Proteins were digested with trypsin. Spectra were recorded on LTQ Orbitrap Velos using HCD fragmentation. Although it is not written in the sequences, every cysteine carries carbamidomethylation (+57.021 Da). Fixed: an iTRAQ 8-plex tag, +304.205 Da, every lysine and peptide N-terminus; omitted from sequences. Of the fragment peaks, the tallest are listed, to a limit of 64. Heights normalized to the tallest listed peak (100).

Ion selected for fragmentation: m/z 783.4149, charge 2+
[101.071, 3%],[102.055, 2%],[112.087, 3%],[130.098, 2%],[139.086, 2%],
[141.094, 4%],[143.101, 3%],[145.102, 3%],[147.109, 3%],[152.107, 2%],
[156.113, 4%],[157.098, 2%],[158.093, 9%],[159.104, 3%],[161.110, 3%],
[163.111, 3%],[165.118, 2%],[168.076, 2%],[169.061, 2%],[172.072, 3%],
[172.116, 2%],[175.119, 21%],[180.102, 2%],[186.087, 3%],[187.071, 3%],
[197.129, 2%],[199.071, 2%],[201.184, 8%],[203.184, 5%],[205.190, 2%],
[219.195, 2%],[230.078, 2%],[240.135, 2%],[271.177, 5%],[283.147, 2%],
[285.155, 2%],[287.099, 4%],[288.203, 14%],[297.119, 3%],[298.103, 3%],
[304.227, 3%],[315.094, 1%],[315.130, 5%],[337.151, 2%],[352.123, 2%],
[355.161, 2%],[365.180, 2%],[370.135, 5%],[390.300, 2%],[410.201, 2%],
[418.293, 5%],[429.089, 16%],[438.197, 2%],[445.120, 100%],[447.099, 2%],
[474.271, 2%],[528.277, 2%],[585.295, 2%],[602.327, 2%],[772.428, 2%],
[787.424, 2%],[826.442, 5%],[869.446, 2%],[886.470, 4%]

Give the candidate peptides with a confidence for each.
IM(ox)DNGIQGELR, probability 0.99

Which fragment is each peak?
175.119: y1
288.203: y2
158.093: y1-NH3
271.177: y2-NH3
418.293: b1
315.130: internal QGE
287.099: internal DNG
886.470: y8
101.071: immonium Q
112.087: immonium R-NH3
297.119: internal QGE-H2O
390.300: a1
285.155: internal NGI
772.428: y7
585.295: y5-NH3
474.271: y4
102.055: immonium E
787.424: b5-CH4SO
869.446: y8-NH3
602.327: y5

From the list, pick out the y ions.
y1, y2, y4, y5, y7 and y8.

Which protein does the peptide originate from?
Palmitoyltransferase ZDHHC5 (Zdhhc5, Q2THW7, Rattus norvegicus), residues 282 to 292.